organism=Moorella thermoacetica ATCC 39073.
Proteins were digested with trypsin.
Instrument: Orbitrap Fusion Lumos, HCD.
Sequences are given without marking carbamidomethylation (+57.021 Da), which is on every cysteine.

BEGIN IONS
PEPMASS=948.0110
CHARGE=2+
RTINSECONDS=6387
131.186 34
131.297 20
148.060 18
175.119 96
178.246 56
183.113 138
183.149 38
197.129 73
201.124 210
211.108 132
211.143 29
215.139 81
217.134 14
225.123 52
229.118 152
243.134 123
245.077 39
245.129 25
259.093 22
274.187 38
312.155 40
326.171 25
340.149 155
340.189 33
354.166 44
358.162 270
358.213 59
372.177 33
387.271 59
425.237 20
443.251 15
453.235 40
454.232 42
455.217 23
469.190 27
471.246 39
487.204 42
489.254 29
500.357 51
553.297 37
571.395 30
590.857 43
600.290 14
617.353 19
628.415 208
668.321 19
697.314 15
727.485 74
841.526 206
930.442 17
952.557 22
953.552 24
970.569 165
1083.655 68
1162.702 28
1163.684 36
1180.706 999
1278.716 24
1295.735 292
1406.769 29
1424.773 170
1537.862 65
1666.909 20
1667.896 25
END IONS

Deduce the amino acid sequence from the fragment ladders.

The precursor appears at m/z 948.0110 with charge 2+; its neutral mass is 1894.007 Da.

Series: y; read from: C-terminus; start: water plus a proton (19.018):
y1 175.119: +156.101 = R
y2 274.187: +99.068 = V
y3 387.271: +113.084 = L/I
y4 500.357: +113.086 = L/I
y5 571.395: +71.038 = A
y6 628.415: +57.020 = G
y7 727.485: +99.070 = V
y8 841.526: +114.041 = N
y9 970.569: +129.043 = E
y10 1083.655: +113.086 = L/I
y11 1180.706: +97.051 = P
y12 1295.735: +115.029 = D
y13 1424.773: +129.038 = E
y14 1537.862: +113.089 = L/I
y15 1666.909: +129.047 = E
From the final y ion to the whole peptide (MH+): 228.11 = a gap that could be D + L/I, or E + V, or M + P, or N + N

b-ion series, N-terminus onward, starting at 1.007 (a proton):
b2 229.118: +228.111 = a gap that could be D + L/I, or E + V, or M + P
b3 358.162: +129.044 = E
b4 471.246: +113.084 = L/I
b5 600.290: +129.044 = E

That gives {228.111}ELEDPLENVGALLVR; these steps do not settle the rest. L stands for leucine or isoleucine, which have the same mass.

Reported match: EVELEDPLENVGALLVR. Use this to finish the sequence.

228.111: EV, 228.111 by calculation
Total: 1894.005 Da calculated, 1894.007 Da from the precursor.

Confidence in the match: high, 99%
Fragment ions: y1 = 175.119; y2 = 274.187; y3 = 387.271; y4 = 500.357; y5 = 571.395; y6 = 628.415; y7 = 727.485; y8 = 841.526; y9 = 970.569; y10 = 1083.655; y11 = 1180.706; y11(2+) = 590.857; y12 = 1295.735; y13 = 1424.773; y14 = 1537.862; y15 = 1666.909; b2 = 229.118; b3 = 358.162; b4 = 471.246; b5 = 600.290; y9-H2O = 952.557; y9-NH3 = 953.552; y11-H2O = 1162.702; y11-NH3 = 1163.684; y12-NH3 = 1278.716; y13-H2O = 1406.769; b2-H2O = 211.108; b3-H2O = 340.149; b4-H2O = 453.235; a2 = 201.124; a4 = 443.251; int(PL-CO) = 183.149; int(PL) = 211.143; int(EL-CO) = 215.139; int(EL-H2O) = 225.123; int(EL) = 243.134; int(ED) = 245.077; int(DPL) = 326.171; int(PLE) = 340.189; int(ELE-H2O) = 354.166; int(ELE) = 372.177; int(PLEN) = 454.232; int(LEDP) = 455.217; int(ELED) = 487.204; int(PLENV) = 553.297